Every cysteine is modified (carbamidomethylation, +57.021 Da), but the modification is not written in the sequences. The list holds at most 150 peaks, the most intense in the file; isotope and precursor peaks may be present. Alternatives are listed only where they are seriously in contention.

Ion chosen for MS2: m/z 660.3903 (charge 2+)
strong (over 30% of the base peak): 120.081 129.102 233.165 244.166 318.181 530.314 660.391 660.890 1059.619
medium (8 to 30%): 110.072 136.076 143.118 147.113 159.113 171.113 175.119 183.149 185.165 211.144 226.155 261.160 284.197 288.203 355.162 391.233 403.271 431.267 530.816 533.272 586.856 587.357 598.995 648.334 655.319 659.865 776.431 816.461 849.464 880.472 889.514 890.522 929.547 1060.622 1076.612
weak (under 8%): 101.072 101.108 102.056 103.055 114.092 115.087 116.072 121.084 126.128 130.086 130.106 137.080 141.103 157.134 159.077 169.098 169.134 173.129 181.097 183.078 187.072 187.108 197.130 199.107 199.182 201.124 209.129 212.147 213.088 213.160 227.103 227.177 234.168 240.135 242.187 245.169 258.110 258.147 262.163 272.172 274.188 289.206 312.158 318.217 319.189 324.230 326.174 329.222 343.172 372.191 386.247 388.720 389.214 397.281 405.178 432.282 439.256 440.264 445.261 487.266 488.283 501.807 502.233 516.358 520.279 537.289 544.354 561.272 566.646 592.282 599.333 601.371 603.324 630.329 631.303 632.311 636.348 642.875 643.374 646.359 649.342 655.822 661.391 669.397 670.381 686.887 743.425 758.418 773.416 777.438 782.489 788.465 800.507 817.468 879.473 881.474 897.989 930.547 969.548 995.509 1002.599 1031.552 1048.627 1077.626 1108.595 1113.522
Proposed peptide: FLGLLKQEFPK - 0.50; FLGILKQEFPK - 0.50
Mass alone cannot separate the I and L versions.
Fragment annotation (first sequence): 147.11 [y1 +K], 244.17 [y2 +P], 391.23 [y3 +F], 520.28 [y4 +E], 648.33 [y5 +Q], 776.43 [y6 +K], 388.72 [y6 2+], 889.51 [y7 +L], 445.26 [y7 2+], 1002.60 [y8 +L], 501.81 [y8 2+], 1059.62 [y9 +G], 530.31 [y9 2+], 586.86 [y10 2+ +L], 261.16 [b2 +FL], 318.18 [b3 +G], 431.27 [b4 +L], 544.35 [b5 +L], 800.51 [b7 +KQ], 929.55 [b8 +E], 1076.61 [b9 +F], 129.10 [y1-H2O], 130.09 [y1-NH3], 226.16 [y2-H2O], 630.33 [y5-H2O], 631.30 [y5-NH3], 758.42 [y6-H2O], 782.49 [b7-H2O], 233.17 [a2], 403.27 [a4], 516.36 [a5], 1048.63 [a9], 660.39 [parent 2+], 143.12 [int(LG-CO)], 171.11 [int(LG)], 199.18 [int(LL-CO)], 227.18 [int(LL)], 242.19 [int(LK)], 258.11 [int(QE)], 284.20 [int(LGL)], 397.28 [int(LGLL)], 405.18 [int(QEF)], 502.23 [int(QEFP)], 533.27 [int(KQEF)], 101.07 [imm(Q)], 101.11 [imm(K)], 102.06 [imm(E)], 120.08 [imm(F)], 121.08 [imm(F) isotope], 130.11 [y1-H2O isotope], 234.17 [a2 isotope], 245.17 [y2 isotope], 262.16 [b2 isotope], 530.82 [y9 2+ isotope], 587.36 [y10 2+ isotope], 632.31 [y5-NH3 isotope], 649.34 [y5 isotope], 660.89 [parent 2+ isotope], 661.39 [parent 2+ 2nd isotope], 777.44 [y6 isotope], 890.52 [y7 isotope], 930.55 [b8 isotope], 1060.62 [y9 isotope]

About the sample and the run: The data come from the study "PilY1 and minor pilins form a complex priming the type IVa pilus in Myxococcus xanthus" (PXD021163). The sample was sourced from Myxococcus xanthus DK 1622. Sample conditions: strain: DK1622 derivative. For digestion, trypsin was used. Measurements were performed with Q Exactive as the instrument.